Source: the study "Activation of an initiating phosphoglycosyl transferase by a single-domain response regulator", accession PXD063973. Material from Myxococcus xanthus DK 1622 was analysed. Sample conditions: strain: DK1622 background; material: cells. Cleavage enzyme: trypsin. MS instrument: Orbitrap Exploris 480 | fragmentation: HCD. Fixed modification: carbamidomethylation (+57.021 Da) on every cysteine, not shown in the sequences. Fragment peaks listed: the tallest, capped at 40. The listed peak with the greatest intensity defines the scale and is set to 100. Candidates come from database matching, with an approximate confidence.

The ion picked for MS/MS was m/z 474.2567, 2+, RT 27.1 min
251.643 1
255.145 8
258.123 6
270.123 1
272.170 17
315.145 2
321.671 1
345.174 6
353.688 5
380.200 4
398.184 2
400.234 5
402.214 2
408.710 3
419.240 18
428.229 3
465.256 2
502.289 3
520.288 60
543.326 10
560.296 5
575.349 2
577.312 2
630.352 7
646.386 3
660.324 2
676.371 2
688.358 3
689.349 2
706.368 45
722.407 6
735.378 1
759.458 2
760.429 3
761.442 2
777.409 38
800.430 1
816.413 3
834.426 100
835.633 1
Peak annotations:
251.64: y4-H2O^2
255.15: y2-NH3
258.12: int AW
272.17: y2
315.15: int GAW
345.17: y5-NH3^2
353.69: y5^2
380.20: y6-H2O^2
400.23: a4
402.21: y3-NH3
408.71: y7-H2O^2
419.24: y3
428.23: b4
465.26: parent-H2O^2
520.29: y4
688.36: y5-H2O
706.37: y5
777.41: y6
816.41: y7-H2O
834.43: y7
Likeliest peptide: IGAWTFPR
Probability: 99%
Formula: C46H66N12O10
Monoisotopic mass: 946.5025 Da
Precursor mass error: -3.8 ppm
Backbone bonds with an ion: 6 of 7
Protein: GYF domain-containing protein (MXAN_2752, Q1D8Q4)
Protein positions: 633-640
Species: Myxococcus xanthus
Measured neutral mass: 946.499 Da
Residues the ladder does not order: P7-R8